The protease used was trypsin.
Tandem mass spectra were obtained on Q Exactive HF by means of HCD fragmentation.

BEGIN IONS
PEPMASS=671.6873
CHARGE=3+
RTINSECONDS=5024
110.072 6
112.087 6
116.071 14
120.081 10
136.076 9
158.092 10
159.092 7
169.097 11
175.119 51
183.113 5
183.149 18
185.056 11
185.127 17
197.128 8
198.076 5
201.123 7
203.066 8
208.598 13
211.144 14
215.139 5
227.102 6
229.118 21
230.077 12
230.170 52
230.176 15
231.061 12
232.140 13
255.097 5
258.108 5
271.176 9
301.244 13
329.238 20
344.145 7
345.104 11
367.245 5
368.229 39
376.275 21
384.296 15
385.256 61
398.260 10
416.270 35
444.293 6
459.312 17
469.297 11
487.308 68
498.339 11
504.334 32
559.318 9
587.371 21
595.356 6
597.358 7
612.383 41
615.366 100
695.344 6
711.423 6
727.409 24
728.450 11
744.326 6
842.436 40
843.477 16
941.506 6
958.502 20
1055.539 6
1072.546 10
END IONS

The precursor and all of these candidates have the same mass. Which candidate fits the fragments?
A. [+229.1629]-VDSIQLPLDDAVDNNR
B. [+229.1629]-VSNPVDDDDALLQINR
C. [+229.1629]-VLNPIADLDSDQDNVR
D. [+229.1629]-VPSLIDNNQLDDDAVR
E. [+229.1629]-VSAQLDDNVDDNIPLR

Answer: E
Compare the matched b and y ions: 2 for A, 3 for B, 2 for C, 2 for D and 16 for E.

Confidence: 99%
Ion assignments:
| m/z | ion |
|---|---|
| 112.087 | imm R-NH3 |
| 158.092 | y1-NH3 |
| 175.119 | y1 |
| 183.149 | internal IP-CO |
| 201.123 | internal LD-CO |
| 203.066 | internal DD-CO |
| 211.144 | internal IP |
| 229.118 | internal LD |
| 230.077 | internal DN |
| 230.170 | whole tag |
| 231.061 | internal DD |
| 271.176 | y2-NH3 |
| 301.244 | a1 |
| 329.238 | b1 |
| 344.145 | internal LDD |
| 345.104 | internal DDN |
| 367.245 | y3-H2O |
| 368.229 | y3-NH3 |
| 385.256 | y3 |
| 398.260 | b2-H2O |
| 416.270 | b2 |
| 459.312 | a3 |
| 469.297 | b3-H2O |
| 487.308 | b3 |
| 498.339 | y4 |
| 587.371 | a4 |
| 595.356 | y5-NH3 |
| 597.358 | b4-H2O |
| 612.383 | y5 |
| 615.366 | b4 |
| 711.423 | b5-NH3 |
| 727.409 | y6 |
| 728.450 | b5 |
| 842.436 | y7 |
| 843.477 | b6 |
| 941.506 | y8 |
| 958.502 | b7 |
| 1055.539 | y9 |
| 1072.546 | b8 |